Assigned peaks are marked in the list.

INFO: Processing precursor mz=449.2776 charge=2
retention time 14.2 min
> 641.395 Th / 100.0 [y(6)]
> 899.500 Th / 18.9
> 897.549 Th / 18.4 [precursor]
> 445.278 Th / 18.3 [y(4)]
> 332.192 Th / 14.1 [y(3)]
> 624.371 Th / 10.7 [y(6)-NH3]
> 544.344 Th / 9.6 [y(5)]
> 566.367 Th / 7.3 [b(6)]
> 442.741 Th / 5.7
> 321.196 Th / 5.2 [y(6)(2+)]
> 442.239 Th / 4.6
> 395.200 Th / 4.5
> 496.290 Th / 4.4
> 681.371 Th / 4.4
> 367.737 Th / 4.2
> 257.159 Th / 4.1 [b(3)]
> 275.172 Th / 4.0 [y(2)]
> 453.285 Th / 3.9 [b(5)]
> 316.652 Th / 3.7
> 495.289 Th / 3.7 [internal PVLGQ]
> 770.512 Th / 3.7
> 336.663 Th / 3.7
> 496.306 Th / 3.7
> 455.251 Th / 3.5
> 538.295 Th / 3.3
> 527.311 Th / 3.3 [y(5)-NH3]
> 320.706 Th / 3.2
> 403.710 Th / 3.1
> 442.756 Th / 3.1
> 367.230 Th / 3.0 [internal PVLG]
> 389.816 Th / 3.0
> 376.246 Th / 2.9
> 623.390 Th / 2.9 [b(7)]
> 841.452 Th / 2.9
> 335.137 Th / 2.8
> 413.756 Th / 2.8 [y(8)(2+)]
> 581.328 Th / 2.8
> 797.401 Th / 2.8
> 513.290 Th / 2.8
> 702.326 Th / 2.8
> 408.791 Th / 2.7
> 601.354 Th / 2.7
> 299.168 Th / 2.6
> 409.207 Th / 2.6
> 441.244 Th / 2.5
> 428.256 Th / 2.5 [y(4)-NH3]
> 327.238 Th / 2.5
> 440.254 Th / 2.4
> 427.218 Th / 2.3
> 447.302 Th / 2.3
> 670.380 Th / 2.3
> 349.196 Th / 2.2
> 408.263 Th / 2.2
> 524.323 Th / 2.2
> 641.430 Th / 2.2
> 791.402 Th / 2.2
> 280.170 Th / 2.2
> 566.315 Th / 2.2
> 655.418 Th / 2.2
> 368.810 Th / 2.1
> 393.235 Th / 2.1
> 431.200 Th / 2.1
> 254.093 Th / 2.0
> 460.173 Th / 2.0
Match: AGKPVLGQK - confident
Formula: C40H72N12O11
Monoisotopic mass: 896.5444 Da
Explained intensity: 58%
Backbone bonds with an ion: 6 of 8
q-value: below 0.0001
Source protein: site-specific DNA-methyltransferase (adenine-specific) (CCNA_00656, A0A0H3C6A9)
Protein positions: 512-520
Observed mass: 896.541 Da
Cleavage: one end was not made by the enzyme

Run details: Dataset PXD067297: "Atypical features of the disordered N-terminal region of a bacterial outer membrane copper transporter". Sample species: Caulobacter vibrioides NA1000. Experimental condition: strain: NA1000; medium: PYE. Cleaved with trypsin. The mass spectrometer was timsTOF Pro.